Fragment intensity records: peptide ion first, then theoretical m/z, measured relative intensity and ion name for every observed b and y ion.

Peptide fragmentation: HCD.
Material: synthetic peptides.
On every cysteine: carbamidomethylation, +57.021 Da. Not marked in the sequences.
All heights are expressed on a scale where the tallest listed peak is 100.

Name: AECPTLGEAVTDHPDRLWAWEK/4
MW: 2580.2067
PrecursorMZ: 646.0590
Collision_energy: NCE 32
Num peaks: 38
147.11 23 y1
201.09 66 b2
276.16 13 y2
361.12 56 b3
446.56 6 y10+++
462.23 17 y3
494.77 5 y7++
518.59 9 y12+++
533.27 16 y4
551.61 6 y13+++
552.29 5 y8++
559.22 2 b5
575.29 11 y14+++
600.81 32 y9++
618.30 4 y15+++
637.31 31 y16+++
669.34 92 y10++
672.30 3 b6
675.01 9 y17+++
708.69 3 y18+++
719.35 6 y5
726.85 14 y11++
729.32 11 b7
741.04 59 y19+++
777.38 52 y12++
794.38 13 y20+++
826.91 27 y13++
832.44 3 y6
862.43 46 y14++
926.95 15 y15++
929.40 2 b9
955.46 100 y16++
988.54 6 y7
1012.01 57 y17++
1062.53 31 y18++
1200.62 17 y9
1337.67 8 y10
1553.75 2 y12

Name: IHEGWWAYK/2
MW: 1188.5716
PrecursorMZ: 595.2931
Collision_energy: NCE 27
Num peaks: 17
147.11 7 y1
251.15 47 b2
310.18 10 y2
380.19 14 b3
381.21 5 y3
437.21 1 b4
440.71 1 b7++
538.75 100 y8++
567.29 4 y4
623.29 2 b5
753.37 2 y5
809.37 4 b6
810.39 22 y6
880.41 9 b7
939.44 69 y7
1043.47 6 b8
1076.49 4 y8

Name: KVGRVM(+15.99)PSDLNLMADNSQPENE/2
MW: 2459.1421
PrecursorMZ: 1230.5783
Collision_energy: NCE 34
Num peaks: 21
148.06 3 y1
262.10 27 y2
391.15 4 y3
441.29 3 b4
488.20 100 y4
540.36 3 b5
607.32 8 b11++
616.26 3 y5
663.86 8 b12++
687.40 11 b6
729.38 5 b13++
764.90 2 b14++
822.42 5 b15++
879.44 3 b16++
922.95 4 b17++
986.51 12 b9
986.98 5 b18++
1099.59 3 b10
1100.03 1 b20++
1213.64 3 b11
1326.72 2 b12

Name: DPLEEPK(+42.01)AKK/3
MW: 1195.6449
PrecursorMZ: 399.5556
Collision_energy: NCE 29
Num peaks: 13
147.11 79 y1
213.09 40 b2
275.21 27 y2
307.21 58 y5++
326.17 6 b3
346.24 29 y3
436.25 27 y7++
492.79 42 y8++
516.35 10 y4
541.32 5 y9++
613.40 100 y5
742.45 29 y6
871.49 26 y7

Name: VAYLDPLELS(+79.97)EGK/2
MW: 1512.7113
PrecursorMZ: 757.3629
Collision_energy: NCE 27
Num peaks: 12
147.11 9 y1
171.11 28 b2
334.18 73 b3
447.26 19 b4
500.18 12 y4
562.29 33 b5
672.31 21 y11++
952.44 100 y8
1067.47 61 y9
1180.55 27 y10
1181.55 14 b10
1343.61 13 y11

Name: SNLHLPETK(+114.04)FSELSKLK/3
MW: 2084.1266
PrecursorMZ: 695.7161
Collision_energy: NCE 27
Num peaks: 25
147.11 32 y1
202.08 39 b2
260.20 16 y2
315.17 7 b3
452.23 37 b4
475.32 15 y4
565.31 79 b5
567.80 11 b9++
588.41 16 y5
597.35 19 y9++
641.33 17 b10++
647.87 21 y10++
717.45 15 y6
749.37 10 b12++
760.92 100 y12++
791.40 23 b7
804.48 75 y7
817.46 62 y13++
885.99 63 y14++
892.45 31 b8
913.48 10 b15++
942.53 18 y15++
951.55 63 y8
970.02 14 b16++
1134.59 15 b9

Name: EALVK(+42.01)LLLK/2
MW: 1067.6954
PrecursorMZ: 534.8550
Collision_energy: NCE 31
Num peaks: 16
147.11 26 y1
201.09 29 b2
260.20 37 y2
314.17 12 b3
328.74 3 y5++
373.28 23 y3
378.27 17 y6++
413.24 3 b4
434.82 21 y7++
486.36 32 y4
656.47 100 y5
696.43 3 b6
755.54 60 y6
809.51 2 b7
868.62 26 y7
939.66 3 y8

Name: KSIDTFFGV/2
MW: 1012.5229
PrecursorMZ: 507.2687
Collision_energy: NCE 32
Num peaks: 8
118.09 62 y1
175.11 100 y2
322.18 16 y3
444.25 18 b4
545.29 18 b5
692.36 66 b6
839.43 18 b7
896.45 28 b8

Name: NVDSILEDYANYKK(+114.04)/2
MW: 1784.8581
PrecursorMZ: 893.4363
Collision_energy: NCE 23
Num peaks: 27
214.12 33 b2
261.16 30 y1
329.15 21 b3
389.25 34 y2
416.18 27 b4
529.26 28 b5
552.31 25 y3
642.35 26 b6
666.36 30 y4
729.37 9 y11++
737.39 34 y5
771.39 13 b7
786.88 46 y12++
836.41 28 y13++
886.42 20 b8
900.46 41 y6
1015.48 52 y7
1049.48 11 b9
1120.52 10 b10
1144.53 79 y8
1234.56 7 b11
1257.61 100 y9
1370.70 12 y10
1397.62 11 b12
1457.73 18 y11
1525.72 5 b13
1572.75 23 y12